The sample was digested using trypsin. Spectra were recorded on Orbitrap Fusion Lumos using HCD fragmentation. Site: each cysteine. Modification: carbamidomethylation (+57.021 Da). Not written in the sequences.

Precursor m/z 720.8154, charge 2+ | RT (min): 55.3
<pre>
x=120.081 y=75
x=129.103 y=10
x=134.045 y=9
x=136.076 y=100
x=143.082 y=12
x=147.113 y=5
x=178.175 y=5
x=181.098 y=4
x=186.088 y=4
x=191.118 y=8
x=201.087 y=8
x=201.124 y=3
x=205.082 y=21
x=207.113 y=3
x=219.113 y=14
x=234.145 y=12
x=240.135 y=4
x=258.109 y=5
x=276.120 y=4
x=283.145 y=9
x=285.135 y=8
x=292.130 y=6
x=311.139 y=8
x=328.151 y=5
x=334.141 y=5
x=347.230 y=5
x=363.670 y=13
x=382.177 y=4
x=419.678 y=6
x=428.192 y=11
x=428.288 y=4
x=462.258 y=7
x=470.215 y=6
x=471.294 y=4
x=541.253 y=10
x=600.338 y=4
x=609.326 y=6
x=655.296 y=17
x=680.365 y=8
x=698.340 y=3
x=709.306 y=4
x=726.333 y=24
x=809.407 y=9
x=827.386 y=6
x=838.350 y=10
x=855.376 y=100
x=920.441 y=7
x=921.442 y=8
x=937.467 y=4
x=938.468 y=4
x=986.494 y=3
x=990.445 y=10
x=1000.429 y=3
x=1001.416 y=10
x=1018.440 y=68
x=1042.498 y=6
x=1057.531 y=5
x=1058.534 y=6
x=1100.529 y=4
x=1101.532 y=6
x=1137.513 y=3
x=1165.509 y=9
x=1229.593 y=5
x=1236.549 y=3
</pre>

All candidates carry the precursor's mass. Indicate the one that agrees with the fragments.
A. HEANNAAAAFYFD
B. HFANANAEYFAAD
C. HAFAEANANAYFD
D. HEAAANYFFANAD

Best fit: B
Counting the matched b and y ions gives 1 for A, 15 for B, 1 for C and 3 for D.

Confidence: 99%
Peak assignments: 120.081 imm F; 134.045 y1; 136.076 imm Y; 143.082 internal AA; 186.088 internal AN; 191.118 internal FA-CO; 201.087 internal AE; 205.082 y2; 219.113 internal FA; 258.109 y3-H2O; 276.120 y3; 283.145 internal YF-CO; 285.135 b2; 311.139 internal YF; 328.151 b6++; 363.670 b7++; 382.177 internal YFA; 419.678 b8-NH3++; 428.192 b8++; 470.215 b4; 541.253 b5; 655.296 b6; 698.340 a7; 709.306 b7-NH3; 726.333 b7; 827.386 a8; 838.350 b8-NH3; 855.376 b8; 990.445 a9; 1000.429 b9-H2O; 1001.416 b9-NH3; 1018.440 b9; 1137.513 a10; 1165.509 b10; 1236.549 b11